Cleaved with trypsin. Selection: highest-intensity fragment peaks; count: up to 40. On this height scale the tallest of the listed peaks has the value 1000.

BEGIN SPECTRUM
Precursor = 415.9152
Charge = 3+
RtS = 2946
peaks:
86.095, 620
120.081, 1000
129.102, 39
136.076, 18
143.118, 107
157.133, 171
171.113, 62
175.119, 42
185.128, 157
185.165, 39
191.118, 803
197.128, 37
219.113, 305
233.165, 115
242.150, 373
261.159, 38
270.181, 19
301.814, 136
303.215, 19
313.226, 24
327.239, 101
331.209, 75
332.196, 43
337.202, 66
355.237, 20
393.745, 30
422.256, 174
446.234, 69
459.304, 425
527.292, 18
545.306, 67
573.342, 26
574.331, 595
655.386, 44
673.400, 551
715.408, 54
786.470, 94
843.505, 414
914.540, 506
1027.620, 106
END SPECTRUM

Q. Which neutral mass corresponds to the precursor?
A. Result 1244.724 Da; calc: (m/z − 1.00728) × 3.

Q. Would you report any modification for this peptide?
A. No.

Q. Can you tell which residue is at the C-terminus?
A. Lysine (K)

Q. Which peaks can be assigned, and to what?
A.
imm L/I: 86.095
imm F: 120.081
y1-H2O: 129.102
int(GL-CO): 143.118
int(LA-CO): 157.133
int(GL): 171.113
int(LA): 185.128
a2: 191.118
b2: 219.113
int(FL-CO): 233.165
int(LAG): 242.150
int(FL): 261.159
int(GLV): 270.181
y2: 303.215
b3: 332.196
y6++: 337.202
int(LAGL): 355.237
y7++: 393.745
y8++: 422.256
y4: 459.304
b6: 573.342
y5: 574.331
y6-H2O: 655.386
y6: 673.400
y8: 843.505
y9: 914.540
y10: 1027.620

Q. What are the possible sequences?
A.
* AFLAGLVDGVRK [99%]

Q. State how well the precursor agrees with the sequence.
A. Against the calculated m/z of 415.9153, the error is -0.3 ppm.

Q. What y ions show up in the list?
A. y2, y4, y5, y6, y7, y8, y9 and y10.